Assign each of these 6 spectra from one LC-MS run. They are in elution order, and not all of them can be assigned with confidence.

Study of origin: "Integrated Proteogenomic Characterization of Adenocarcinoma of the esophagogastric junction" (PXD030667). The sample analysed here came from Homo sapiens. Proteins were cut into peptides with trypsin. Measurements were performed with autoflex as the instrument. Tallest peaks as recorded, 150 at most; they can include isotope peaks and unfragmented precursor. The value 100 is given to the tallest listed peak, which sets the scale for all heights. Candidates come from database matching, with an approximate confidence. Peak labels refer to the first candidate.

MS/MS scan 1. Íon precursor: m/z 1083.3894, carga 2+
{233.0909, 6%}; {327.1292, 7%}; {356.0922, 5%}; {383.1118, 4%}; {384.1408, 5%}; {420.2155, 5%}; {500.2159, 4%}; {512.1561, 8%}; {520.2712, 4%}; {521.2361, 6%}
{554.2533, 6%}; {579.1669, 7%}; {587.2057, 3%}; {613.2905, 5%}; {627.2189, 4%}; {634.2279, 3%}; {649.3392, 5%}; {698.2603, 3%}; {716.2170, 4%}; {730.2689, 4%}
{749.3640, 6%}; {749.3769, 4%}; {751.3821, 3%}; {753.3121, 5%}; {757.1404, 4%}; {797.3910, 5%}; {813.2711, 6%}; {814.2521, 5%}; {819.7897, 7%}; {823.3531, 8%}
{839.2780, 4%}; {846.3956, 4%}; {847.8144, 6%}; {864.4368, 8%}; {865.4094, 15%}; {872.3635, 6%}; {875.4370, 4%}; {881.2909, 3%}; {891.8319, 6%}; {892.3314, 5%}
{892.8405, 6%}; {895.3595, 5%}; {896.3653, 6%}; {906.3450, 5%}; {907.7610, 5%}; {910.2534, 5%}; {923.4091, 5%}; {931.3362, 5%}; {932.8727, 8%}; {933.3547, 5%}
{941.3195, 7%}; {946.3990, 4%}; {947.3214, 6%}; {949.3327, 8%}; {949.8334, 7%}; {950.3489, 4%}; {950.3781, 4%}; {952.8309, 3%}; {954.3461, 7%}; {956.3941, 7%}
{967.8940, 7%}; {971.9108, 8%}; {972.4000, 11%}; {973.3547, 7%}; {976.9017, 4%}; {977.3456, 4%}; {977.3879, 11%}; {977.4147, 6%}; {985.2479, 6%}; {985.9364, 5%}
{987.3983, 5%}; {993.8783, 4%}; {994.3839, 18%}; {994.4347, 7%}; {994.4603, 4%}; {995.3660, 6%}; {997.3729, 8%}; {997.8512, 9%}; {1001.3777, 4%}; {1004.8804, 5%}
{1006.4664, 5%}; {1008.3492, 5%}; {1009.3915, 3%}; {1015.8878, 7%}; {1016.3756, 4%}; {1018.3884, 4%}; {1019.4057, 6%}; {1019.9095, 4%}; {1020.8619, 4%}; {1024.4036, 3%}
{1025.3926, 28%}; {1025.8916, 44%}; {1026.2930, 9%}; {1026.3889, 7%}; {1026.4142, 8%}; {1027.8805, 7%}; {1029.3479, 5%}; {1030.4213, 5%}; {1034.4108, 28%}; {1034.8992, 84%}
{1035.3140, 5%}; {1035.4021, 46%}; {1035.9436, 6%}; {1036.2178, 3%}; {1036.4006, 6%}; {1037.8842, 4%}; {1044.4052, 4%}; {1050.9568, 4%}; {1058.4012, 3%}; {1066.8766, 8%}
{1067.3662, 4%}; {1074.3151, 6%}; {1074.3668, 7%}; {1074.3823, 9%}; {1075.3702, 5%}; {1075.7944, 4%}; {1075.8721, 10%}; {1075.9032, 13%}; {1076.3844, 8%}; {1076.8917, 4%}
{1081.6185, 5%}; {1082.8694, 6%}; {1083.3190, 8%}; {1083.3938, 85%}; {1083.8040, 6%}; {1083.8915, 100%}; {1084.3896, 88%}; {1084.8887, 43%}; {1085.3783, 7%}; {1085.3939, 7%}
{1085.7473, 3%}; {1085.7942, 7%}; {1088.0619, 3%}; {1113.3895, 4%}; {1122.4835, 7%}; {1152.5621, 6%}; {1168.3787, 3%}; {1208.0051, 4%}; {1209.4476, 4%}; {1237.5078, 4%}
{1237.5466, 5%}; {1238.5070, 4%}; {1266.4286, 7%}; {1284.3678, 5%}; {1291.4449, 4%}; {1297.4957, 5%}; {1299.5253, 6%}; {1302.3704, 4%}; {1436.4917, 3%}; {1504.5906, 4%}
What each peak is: 520.2712 [y5] | 749.3640 [y7] | 1122.4835 [y10] | 1237.5078 [y11] | 1302.3704 [b10] | 846.3956 [y8-H2O] | 1026.2930 [b8-H2O] | 1284.3678 [b10-H2O] | 1034.4108 [precursor-H3PO4^2] | 1074.3823 [precursor-H2O^2] | 1238.5070 [y11 isotope]
Likeliest peptide: S(ph)KS(ph)YSTDDEEDTQQSTGK
P(correct): 0.30
Close rivals: S(ph)KSYS(ph)TDDEEDTQQSTGK (0.25); S(ph)KSY(ph)STDDEEDTQQSTGK (0.15); S(ph)KSYST(ph)DDEEDTQQSTGK (0.10)
Measured neutral mass: 2164.764 Da

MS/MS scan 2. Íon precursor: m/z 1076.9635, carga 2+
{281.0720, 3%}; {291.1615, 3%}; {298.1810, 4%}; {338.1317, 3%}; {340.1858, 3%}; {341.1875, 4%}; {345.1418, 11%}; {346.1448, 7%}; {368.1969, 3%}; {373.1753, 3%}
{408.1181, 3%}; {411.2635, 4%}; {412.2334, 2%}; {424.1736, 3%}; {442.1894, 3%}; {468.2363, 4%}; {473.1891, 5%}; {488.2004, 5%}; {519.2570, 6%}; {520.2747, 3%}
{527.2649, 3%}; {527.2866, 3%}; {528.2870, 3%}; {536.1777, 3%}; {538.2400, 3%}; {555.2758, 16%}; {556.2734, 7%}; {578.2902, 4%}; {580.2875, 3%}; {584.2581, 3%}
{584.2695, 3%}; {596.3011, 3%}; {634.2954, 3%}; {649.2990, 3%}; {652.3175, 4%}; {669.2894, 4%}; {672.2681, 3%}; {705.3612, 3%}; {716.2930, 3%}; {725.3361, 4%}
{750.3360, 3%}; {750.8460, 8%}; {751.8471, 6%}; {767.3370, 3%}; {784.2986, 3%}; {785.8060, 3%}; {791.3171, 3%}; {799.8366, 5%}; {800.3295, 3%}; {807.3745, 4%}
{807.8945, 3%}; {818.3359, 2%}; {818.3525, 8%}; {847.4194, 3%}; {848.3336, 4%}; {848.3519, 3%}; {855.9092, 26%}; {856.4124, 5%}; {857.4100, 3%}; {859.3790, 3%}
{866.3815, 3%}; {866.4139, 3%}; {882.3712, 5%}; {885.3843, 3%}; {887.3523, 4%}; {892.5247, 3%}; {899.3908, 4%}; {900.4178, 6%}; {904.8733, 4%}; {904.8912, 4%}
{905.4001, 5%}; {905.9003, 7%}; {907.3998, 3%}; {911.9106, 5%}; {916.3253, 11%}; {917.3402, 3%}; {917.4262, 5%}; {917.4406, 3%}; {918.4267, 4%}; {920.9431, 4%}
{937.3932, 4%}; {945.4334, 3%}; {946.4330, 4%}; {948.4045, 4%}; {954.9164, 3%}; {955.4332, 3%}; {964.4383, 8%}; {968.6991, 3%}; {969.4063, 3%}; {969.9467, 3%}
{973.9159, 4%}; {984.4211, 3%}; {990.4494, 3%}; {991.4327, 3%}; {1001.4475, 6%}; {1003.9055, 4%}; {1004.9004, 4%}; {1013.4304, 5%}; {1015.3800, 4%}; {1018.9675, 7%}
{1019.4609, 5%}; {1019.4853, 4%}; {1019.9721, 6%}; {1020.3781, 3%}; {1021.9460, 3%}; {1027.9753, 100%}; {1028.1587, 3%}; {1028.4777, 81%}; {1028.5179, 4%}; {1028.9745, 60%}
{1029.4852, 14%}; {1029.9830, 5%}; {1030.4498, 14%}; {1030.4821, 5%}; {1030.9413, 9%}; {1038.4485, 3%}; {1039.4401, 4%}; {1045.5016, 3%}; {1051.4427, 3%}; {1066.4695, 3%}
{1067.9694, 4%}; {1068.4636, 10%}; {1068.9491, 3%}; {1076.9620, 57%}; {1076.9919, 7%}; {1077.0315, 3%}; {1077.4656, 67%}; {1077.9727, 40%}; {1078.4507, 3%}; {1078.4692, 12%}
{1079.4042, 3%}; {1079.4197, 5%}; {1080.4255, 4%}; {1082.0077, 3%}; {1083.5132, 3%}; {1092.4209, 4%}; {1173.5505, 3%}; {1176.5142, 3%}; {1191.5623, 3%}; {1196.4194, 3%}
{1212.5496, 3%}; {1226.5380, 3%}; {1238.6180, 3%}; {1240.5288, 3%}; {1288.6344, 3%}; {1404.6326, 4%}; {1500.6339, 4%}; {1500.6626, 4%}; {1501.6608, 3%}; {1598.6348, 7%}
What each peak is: 634.2954 [y5] | 916.3253 [y7] | 1015.3800 [y8] | 1598.6348 [y13] | 799.8366 [y13^2] | 904.8912 [y15^2] | 969.4063 [y16^2] | 345.1418 [b3] | 442.1894 [b4] | 555.2758 [b5] | 652.3175 [b6] | 767.3370 [b7] | 882.3712 [b8] | 1003.9055 [b17^2] | 818.3525 [y7-H3PO4] | 917.4262 [y8-H3PO4] | 1045.5016 [y9-H3PO4] | 1173.5505 [y10-H3PO4] | 1500.6626 [y13-H3PO4] | 750.8460 [y13-H3PO4^2] | 791.3171 [y13-NH3^2] | 807.3745 [y14-H3PO4^2] | 855.9092 [y15-H3PO4^2] | 424.1736 [b4-H2O] | 538.2400 [b5-NH3] | 750.3360 [b7-NH3] | 954.9164 [b17-H3PO4^2] | 1027.9753 [precursor-H3PO4^2] | 1067.9694 [precursor-H2O^2] | 1068.4636 [precursor-NH3^2] | 1076.9620 [precursor^2] | 340.1858 [int EPI] | 584.2581 [int PDDQK] | 856.4124 [y15-H3PO4^2 isotope] | 905.4001 [y15^2 isotope] | 905.9003 [y15^2 2nd isotope] | 918.4267 [y8-H3PO4 isotope] | 1028.4777 [precursor-H3PO4^2 isotope] | 1028.9745 [precursor-H3PO4^2 2nd isotope] | 1029.4852 [precursor-H3PO4^2 3rd isotope] | 1077.4656 [precursor^2 isotope] | 1077.9727 [precursor^2 2nd isotope] | 1078.4692 [precursor^2 3rd isotope] | 1501.6608 [y13-H3PO4 isotope]
Likeliest peptide: SQEPIPDDQKVS(ph)DDDKEK
P(correct): 0.99
Close rivals: -
Elemental formula: C85H138N23O40P | Measured neutral mass: 2151.912 Da

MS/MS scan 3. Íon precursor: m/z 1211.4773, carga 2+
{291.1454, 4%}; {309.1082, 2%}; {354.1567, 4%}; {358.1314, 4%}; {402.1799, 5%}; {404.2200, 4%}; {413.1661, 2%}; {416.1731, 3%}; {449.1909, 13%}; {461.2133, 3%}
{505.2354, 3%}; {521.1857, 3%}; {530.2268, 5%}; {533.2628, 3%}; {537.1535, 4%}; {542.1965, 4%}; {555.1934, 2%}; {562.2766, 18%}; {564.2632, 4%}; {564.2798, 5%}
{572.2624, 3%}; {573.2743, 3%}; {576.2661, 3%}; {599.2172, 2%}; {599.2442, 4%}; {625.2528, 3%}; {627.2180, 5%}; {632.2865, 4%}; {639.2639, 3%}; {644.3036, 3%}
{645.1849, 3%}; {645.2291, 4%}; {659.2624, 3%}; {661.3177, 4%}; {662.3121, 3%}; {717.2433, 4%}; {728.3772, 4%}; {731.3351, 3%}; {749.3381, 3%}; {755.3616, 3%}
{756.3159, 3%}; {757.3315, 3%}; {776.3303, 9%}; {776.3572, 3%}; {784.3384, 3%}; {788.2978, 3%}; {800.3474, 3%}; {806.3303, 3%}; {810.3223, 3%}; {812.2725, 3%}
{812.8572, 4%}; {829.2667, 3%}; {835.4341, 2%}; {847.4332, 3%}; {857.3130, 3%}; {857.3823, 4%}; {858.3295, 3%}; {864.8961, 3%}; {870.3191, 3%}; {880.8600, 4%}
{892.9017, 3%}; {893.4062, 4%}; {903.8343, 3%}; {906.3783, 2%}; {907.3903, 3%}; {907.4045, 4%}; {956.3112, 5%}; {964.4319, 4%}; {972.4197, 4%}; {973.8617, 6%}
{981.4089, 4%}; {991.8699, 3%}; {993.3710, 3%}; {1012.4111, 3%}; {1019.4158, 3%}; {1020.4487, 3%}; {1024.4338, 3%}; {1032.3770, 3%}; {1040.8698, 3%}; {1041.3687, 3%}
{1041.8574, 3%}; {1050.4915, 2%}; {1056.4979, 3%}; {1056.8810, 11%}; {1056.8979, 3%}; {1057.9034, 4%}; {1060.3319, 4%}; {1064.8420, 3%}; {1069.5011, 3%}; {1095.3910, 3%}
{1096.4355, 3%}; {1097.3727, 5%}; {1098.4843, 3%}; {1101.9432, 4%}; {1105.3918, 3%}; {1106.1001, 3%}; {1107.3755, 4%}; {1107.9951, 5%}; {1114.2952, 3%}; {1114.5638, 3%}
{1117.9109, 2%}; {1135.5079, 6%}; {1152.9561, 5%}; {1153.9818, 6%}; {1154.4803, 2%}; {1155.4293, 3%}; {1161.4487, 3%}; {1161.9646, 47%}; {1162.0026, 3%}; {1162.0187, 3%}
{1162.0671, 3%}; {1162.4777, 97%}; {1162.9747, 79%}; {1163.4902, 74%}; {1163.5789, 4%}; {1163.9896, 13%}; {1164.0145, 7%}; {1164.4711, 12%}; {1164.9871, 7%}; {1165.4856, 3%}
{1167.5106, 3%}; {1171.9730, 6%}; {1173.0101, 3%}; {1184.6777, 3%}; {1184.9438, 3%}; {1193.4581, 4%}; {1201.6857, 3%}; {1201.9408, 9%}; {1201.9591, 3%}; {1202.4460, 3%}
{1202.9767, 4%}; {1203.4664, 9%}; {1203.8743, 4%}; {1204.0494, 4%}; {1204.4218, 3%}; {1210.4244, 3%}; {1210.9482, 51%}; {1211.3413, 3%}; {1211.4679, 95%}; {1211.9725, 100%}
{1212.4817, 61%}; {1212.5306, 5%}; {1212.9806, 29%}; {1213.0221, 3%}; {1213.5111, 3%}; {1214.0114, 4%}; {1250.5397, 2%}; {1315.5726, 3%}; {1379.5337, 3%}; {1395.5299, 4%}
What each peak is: 449.1909 [y4] | 562.2766 [y5] | 1012.4111 [y9] | 530.2268 [b4] | 659.2624 [b5] | 788.2978 [b6] | 857.3130 [b7-H3PO4] | 1162.4777 [precursor-H3PO4^2] | 1202.9767 [precursor-NH3^2] | 1162.9747 [precursor-H3PO4^2 isotope]
Likeliest peptide: REDEEES(ph)LNEVGYDDIGGC(cam)R
P(correct): 0.90
Close rivals: -
Elemental formula: C93H145N28O44PS | Measured neutral mass: 2420.940 Da

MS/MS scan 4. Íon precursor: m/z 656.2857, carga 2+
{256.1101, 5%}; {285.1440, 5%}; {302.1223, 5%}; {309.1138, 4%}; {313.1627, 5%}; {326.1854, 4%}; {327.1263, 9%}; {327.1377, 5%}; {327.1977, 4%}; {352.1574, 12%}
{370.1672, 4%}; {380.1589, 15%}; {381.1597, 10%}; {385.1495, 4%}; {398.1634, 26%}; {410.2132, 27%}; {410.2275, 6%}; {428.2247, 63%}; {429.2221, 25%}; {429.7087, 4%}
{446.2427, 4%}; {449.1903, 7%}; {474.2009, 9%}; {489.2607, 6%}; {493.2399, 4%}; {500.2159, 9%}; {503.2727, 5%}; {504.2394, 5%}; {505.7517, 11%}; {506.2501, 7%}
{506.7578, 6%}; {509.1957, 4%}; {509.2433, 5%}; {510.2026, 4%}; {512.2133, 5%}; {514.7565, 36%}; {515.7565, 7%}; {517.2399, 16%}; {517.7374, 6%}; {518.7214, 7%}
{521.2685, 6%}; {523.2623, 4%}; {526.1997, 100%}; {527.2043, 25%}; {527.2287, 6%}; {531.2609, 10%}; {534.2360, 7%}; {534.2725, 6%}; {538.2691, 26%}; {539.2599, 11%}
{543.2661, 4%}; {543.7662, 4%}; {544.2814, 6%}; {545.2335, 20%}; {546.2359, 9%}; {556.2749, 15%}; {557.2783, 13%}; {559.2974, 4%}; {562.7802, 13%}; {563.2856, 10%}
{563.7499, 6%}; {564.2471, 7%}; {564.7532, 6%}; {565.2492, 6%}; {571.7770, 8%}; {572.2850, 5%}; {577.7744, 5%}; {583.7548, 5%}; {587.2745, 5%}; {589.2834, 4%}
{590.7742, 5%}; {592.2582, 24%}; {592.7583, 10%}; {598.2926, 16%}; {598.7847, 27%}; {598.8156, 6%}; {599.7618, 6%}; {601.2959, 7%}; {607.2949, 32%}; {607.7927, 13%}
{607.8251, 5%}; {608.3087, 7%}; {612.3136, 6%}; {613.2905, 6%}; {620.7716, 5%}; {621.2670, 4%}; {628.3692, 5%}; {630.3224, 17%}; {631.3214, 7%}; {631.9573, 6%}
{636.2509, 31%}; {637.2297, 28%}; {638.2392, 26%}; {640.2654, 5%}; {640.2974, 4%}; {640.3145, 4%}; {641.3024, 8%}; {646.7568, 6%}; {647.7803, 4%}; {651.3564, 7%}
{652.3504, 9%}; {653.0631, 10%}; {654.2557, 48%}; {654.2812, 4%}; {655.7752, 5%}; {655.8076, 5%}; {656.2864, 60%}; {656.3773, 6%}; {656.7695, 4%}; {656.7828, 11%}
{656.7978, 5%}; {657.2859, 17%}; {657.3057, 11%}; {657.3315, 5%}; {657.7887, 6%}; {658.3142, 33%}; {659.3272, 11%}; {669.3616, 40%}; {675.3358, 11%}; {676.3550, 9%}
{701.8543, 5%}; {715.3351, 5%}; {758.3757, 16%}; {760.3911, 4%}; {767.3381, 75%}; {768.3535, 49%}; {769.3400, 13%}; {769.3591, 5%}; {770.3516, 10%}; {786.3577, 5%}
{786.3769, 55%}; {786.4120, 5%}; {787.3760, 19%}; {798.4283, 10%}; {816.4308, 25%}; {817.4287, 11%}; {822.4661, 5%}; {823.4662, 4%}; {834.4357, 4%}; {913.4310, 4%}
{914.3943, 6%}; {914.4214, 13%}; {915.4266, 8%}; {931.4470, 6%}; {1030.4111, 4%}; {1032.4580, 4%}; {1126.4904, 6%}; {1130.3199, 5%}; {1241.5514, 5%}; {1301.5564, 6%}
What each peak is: 526.1997 [y4] | 654.2557 [y5] | 767.3381 [y6] | 914.4214 [y7] | 1126.4904 [y9] | 563.7499 [y9^2] | 592.2582 [y10^2] | 620.7716 [y11^2] | 398.1634 [b5] | 545.2335 [b6] | 658.3142 [b7] | 786.3769 [b8] | 428.2247 [y4-H3PO4] | 556.2749 [y5-H3PO4] | 636.2509 [y5-H2O] | 637.2297 [y5-NH3] | 669.3616 [y6-H3PO4] | 816.4308 [y7-H3PO4] | 449.1903 [y7-NH3^2] | 931.4470 [y8-H3PO4] | 514.7565 [y9-H3PO4^2] | 543.2661 [y10-H3PO4^2] | 583.7548 [y10-NH3^2] | 571.7770 [y11-H3PO4^2] | 380.1589 [b5-H2O] | 527.2287 [b6-H2O] | 640.3145 [b7-H2O] | 768.3535 [b8-H2O] | 769.3400 [b8-NH3] | 517.2399 [a6] | 630.3224 [a7] | 758.3757 [a8] | 607.2949 [precursor-H3PO4^2] | 647.7803 [precursor-NH3^2] | 656.2864 [precursor^2] | 327.1263 [int GGPD] | 504.2394 [int DFLQ] | 601.2959 [int PDFLQ] | 527.2043 [y4 isotope] | 543.7662 [y10-H3PO4^2 isotope] | 546.2359 [b6 isotope] | 564.2471 [y9^2 isotope] | 564.7532 [y9^2 2nd isotope] | 592.7583 [y10^2 isotope] | 607.7927 [precursor-H3PO4^2 isotope] | 631.3214 [a7 isotope] | 656.7828 [precursor^2 isotope] | 769.3591 [b8-H2O isotope] | 787.3760 [b8 isotope] | 817.4287 [y7-H3PO4 isotope] | 915.4266 [y7 isotope]
Likeliest peptide: AGGPDFLQPSS(ph)R
P(correct): 0.55
Close rivals: AGGPDFLQPS(ph)SR (0.45)
Measured neutral mass: 1310.557 Da

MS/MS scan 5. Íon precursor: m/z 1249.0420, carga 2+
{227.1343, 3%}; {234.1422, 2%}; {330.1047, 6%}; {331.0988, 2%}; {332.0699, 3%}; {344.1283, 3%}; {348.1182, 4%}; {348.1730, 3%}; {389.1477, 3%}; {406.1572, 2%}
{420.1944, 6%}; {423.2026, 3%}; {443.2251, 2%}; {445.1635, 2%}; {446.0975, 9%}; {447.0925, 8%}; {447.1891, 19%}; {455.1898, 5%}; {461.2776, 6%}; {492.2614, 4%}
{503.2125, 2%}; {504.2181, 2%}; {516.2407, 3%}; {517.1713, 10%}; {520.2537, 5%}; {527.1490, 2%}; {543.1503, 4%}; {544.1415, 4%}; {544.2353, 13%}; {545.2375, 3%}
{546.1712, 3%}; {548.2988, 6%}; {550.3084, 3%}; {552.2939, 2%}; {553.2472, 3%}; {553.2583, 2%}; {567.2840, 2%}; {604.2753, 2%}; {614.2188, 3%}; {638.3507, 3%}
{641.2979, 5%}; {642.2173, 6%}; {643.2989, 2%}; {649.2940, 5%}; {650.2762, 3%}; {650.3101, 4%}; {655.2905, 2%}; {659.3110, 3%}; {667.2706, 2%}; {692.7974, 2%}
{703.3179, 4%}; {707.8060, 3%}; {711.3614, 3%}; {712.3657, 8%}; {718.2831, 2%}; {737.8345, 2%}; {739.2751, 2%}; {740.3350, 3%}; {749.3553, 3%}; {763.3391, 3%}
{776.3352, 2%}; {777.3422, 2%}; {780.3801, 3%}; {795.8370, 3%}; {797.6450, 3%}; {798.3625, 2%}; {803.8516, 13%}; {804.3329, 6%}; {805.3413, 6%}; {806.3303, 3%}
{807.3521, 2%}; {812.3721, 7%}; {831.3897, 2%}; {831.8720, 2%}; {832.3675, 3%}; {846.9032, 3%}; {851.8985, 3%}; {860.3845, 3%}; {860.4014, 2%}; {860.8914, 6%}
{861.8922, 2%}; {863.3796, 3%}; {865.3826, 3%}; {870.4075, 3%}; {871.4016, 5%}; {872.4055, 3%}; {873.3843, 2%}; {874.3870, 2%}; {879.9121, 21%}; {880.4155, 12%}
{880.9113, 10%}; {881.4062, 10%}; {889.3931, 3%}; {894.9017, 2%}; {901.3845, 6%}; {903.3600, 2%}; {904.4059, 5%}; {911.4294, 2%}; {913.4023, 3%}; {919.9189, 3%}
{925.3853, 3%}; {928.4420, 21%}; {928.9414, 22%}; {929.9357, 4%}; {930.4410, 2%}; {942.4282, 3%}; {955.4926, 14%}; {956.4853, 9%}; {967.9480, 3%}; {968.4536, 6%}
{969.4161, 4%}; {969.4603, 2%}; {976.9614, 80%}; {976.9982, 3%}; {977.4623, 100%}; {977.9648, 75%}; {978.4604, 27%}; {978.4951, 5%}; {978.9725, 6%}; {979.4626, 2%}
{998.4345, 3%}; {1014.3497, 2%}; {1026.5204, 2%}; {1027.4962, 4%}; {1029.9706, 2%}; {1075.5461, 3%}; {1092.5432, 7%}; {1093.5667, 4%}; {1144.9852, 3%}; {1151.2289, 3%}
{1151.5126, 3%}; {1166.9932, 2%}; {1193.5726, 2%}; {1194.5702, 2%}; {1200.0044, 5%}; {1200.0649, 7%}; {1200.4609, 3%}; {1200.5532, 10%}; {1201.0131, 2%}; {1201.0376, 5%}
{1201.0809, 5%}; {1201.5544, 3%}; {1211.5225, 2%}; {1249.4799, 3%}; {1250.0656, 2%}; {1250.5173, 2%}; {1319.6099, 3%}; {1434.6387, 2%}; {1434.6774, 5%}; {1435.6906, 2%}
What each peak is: 234.1422 [y2] | 461.2776 [y4] | 548.2988 [y5] | 711.3614 [y6] | 955.4926 [y8] | 1092.5432 [y9] | 831.3897 [y14^2] | 879.9121 [y15^2] | 928.4420 [y16^2] | 976.9614 [y17^2] | 446.0975 [b3] | 642.2173 [b5] | 739.2751 [b6] | 871.4016 [y15-NH3^2] | 919.9189 [y16-NH3^2] | 967.9480 [y17-H2O^2] | 968.4536 [y17-NH3^2] | 348.1182 [b3-H3PO4] | 447.1891 [b4-H3PO4] | 527.1490 [b4-H2O] | 544.2353 [b5-H3PO4] | 641.2979 [b6-H3PO4] | 1166.9932 [b20-H2O^2] | 614.2188 [a5] | 1200.0649 [precursor-H3PO4^2] | 545.2375 [b5-H3PO4 isotope] | 880.4155 [y15^2 isotope] | 880.9113 [y15^2 2nd isotope] | 881.4062 [y15^2 3rd isotope] | 928.9414 [y16^2 isotope] | 977.4623 [y17^2 isotope] | 977.9648 [y17^2 2nd isotope] | 978.4604 [y17^2 3rd isotope]
Likeliest peptide: S(ph)YDVPPPPMEPDHPFYSNISK
P(correct): 0.99
Close rivals: -
Elemental formula: C111H158N25O37PS | Measured neutral mass: 2496.069 Da

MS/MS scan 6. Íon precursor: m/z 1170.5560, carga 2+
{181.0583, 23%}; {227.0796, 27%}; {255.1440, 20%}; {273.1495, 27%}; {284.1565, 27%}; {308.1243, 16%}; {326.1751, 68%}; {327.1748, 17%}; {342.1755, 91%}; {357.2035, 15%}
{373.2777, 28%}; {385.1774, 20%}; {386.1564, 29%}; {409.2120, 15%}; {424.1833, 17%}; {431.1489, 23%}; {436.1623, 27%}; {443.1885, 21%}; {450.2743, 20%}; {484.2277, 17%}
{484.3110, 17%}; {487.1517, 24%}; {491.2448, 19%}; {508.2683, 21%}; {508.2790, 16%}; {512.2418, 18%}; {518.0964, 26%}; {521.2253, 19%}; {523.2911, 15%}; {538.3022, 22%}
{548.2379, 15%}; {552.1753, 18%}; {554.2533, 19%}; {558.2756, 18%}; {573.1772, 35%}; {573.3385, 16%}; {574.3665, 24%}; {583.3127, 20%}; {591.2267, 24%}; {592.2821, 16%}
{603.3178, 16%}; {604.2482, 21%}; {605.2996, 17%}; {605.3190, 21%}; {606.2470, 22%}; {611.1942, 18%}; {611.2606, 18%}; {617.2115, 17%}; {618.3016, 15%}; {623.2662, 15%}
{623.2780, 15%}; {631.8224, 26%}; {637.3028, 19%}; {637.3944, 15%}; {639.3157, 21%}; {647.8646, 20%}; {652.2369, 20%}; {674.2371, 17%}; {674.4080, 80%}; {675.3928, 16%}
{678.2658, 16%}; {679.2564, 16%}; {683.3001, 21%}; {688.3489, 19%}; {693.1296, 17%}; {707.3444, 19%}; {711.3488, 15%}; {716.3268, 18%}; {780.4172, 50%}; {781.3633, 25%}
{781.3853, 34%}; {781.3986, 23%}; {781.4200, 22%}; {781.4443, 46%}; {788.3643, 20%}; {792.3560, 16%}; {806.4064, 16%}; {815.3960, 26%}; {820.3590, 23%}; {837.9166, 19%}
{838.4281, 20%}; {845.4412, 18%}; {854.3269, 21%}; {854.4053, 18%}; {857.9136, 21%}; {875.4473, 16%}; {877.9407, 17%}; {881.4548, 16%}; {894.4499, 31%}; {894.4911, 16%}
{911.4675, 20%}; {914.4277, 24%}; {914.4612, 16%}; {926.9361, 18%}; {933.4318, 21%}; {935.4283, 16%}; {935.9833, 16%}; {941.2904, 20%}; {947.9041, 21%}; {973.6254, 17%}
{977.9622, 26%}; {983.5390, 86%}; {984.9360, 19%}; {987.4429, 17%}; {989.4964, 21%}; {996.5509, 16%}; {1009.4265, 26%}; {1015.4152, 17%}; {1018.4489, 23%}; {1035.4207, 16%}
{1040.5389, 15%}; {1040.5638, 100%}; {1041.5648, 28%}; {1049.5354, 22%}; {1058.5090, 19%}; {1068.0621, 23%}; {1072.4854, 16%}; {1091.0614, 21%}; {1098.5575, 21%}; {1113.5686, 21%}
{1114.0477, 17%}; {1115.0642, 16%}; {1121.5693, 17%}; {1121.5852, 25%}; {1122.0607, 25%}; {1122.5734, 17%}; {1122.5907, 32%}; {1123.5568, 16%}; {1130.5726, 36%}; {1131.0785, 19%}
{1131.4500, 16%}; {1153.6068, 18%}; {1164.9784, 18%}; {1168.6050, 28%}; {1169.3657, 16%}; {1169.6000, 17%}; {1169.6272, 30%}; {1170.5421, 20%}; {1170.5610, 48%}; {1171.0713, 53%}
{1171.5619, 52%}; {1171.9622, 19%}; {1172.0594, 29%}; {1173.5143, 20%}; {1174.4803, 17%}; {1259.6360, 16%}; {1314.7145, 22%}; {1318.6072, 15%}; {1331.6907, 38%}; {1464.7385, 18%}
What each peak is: 373.2777 [y3] | 674.4080 [y6] | 983.5390 [y9] | 1040.5638 [y10] | 1168.6050 [y11] | 1331.6907 [y12] | 1098.5575 [y19^2] | 652.2369 [b6] | 1009.4265 [b9] | 484.3110 [y4-H2O] | 1049.5354 [y19-H3PO4^2] | 255.1440 [b3-H2O] | 342.1755 [b4-H3PO4] | 554.2533 [b6-H3PO4] | 780.4172 [b8-H3PO4] | 911.4675 [b9-H3PO4] | 935.4283 [b18-H3PO4^2] | 1121.5852 [precursor-H3PO4^2] | 1170.5610 [precursor^2] | 1041.5648 [y10 isotope] | 1169.6000 [y11 isotope] | 1171.0713 [precursor^2 isotope]
Likeliest peptide: GSKS(ph)PDLLMYQGPPDTAEIIK
P(correct): 0.98
Close rivals: -
Elemental formula: C100H163N24O36PS | Measured neutral mass: 2339.097 Da